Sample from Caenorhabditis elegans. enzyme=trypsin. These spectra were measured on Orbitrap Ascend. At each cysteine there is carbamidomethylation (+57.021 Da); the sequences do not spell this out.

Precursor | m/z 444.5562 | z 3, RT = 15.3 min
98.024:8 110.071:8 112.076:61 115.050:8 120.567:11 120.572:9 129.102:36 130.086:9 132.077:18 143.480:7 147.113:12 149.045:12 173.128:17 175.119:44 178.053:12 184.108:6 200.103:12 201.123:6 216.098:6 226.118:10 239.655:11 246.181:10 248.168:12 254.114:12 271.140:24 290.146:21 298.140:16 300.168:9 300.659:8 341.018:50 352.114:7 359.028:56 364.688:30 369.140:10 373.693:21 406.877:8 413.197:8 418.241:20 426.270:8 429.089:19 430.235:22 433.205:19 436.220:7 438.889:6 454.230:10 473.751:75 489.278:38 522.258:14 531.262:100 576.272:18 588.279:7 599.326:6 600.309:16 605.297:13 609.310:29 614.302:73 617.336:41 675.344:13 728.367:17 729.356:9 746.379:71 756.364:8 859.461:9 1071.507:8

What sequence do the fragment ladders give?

With a charge of 3+, the precursor at m/z 444.5562 amounts to 1330.647 Da as a neutral molecule.

y fragments, read from the C-terminus, starting with one water and one proton (19.018):
y1 175.119: +156.101 = R
y2 290.146: +115.027 = D
y3 418.241: +128.095 = K
y4 489.278: +71.037 = A
y5 617.336: +128.058 = Q
y6 746.379: +129.043 = E
y7 859.461: +113.082 = L/I
From the last y ion up to MH+: 472.19 = a stretch that the mass alone does not identify

So far the sequence reads {472.19}LEQAKDR, with masses in place of the unread parts. Each L may be isoleucine.

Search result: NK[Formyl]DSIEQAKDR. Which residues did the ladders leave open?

472.19 = NK[Formyl]DS (calculated 472.192)
Total: 1330.648 Da calculated, 1330.647 Da from the precursor.

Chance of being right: 0.90
Peak labels: internal SI-CO = 173.128; y_1 = 175.119; internal QA = 200.103; internal SI = 201.123; b_2-NH3 = 254.114; b_2 = 271.140; y_2 = 290.146; y_5-H2O^2+ = 300.168; y_5-NH3^2+ = 300.659; y_6-H2O^2+ = 364.688; b_3-NH3 = 369.140; y_6^2+ = 373.693; y_3 = 418.241; y_7^2+ = 430.235; y_8^2+ = 473.751; y_4 = 489.278; y_9-H2O^2+ = 522.258; y_9^2+ = 531.262; y_5-H2O = 599.326; y_5-NH3 = 600.309; y_10^2+ = 609.310; y_5 = 617.336; y_6-H2O = 728.367; y_6-NH3 = 729.356; y_6 = 746.379; y_7 = 859.461